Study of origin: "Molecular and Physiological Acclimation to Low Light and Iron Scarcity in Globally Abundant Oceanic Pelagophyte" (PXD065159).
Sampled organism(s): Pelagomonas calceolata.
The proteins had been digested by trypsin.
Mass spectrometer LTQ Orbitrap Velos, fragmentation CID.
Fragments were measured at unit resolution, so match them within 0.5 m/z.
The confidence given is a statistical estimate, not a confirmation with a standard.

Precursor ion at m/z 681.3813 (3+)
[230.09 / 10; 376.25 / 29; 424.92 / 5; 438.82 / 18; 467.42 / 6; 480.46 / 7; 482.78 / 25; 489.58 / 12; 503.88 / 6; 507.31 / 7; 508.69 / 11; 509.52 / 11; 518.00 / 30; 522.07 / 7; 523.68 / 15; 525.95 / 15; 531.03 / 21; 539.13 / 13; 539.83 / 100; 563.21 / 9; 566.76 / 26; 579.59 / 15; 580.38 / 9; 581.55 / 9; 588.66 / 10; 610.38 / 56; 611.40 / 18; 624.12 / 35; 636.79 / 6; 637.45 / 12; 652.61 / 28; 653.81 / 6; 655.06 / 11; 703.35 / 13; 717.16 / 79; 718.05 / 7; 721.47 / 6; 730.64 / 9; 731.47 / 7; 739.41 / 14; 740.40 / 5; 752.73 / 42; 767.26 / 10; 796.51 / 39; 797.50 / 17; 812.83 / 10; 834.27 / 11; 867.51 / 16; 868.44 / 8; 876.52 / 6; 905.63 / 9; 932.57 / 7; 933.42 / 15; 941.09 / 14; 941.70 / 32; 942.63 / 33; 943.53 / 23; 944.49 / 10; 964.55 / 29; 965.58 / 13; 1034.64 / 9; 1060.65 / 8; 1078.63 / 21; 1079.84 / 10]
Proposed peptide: [TMT6plex]-RLFTETTPAGEAYK[TMT6plex]
Conf.: very strong, 99%
Modified residues: a TMT 6/10/11-plex tag on the N-terminus and a TMT 6/10/11-plex tag on K14
Molecular formula: C87[13C]8H150N20[15N]2O27
Precursor neutral mass: 2041.122 Da
Order not fixed by the main ion series: R1-E5
Ions assigned:
- 376.25: y1
- 610.38: y3
- 739.41: y4
- 796.51: y5
- 867.51: y6
- 964.55: y7
- 482.78: y7++
- 876.52: b5
- 438.82: b5++
- 489.58: b6++
- 1078.63: b7
- 539.83: b7++
- 588.66: b8++
- 624.12: b9++
- 652.61: b10++
- 717.16: b11++
- 752.73: b12++
- 834.27: b13++
- 721.47: y4-H2O
- 1060.65: b7-H2O
- 531.03: b7-H2O++
- 579.59: b8-H2O++
- 611.40: y3 isotope
- 740.40: y4 isotope
- 797.50: y5 isotope
- 868.44: y6 isotope
- 965.58: y7 isotope